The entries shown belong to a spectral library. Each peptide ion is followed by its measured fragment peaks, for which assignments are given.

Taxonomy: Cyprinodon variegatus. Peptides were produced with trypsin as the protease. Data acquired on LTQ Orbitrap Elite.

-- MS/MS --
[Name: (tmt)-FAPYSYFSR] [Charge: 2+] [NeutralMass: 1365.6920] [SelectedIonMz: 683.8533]
mz,intensity,label
110.071,6,
120.081,20,Imm-F
136.076,29,Imm-Y
158.092,12,y1-NH3
173.149,6,
175.119,23,y1
186.153,7,
188.160,7,
230.170,94,intact tag
233.128,12,
245.124,11,y2-NH3
251.103,6,
251.248,72,
253.242,73,
255.248,100,
255.261,57,
257.255,38,
257.268,28,
261.123,13,
261.268,28,
301.244,7,
329.238,18,
330.145,11,internal PYS-H2O
348.155,15,internal PYS
349.244,25,a1
376.275,8,
377.239,22,b1
420.279,6,a2
442.324,19,
448.276,32,b2
473.329,25,
555.408,19,
699.423,22,
708.392,13,b4
795.424,16,b5
919.426,12,y7
990.471,13,y8
1209.561,8,
1210.567,13,
1212.586,15,
Confidence in the match: high, 99%

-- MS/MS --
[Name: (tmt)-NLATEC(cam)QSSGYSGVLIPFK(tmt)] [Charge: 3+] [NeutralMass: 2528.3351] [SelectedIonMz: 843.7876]
mz,intensity,label
133.043,7,Imm-C(cam)
198.088,5,
230.170,27,intact tag
248.181,6,
251.248,18,
253.242,18,
255.248,29,
255.261,10,
257.255,13,
257.268,7,
261.269,7,
272.071,5,
289.097,6,internal C(cam)Q
344.214,8,b1
376.276,27,y1
388.227,5,
406.212,22,
427.157,5,
429.090,15,
442.325,5,
457.298,11,b2
523.344,16,y2
528.335,18,b3
567.278,5,
620.397,100,y3
629.380,23,b4
730.427,6,a5
733.479,12,y4
758.425,40,b5
846.569,6,y5
890.454,11,
918.456,17,b6
985.534,5,
1046.502,11,b7
1133.541,13,b8
1277.585,13,b10
1372.117,5,
1762.893,5,
1826.574,5,
1978.357,6,
Confidence in the match: high, 99%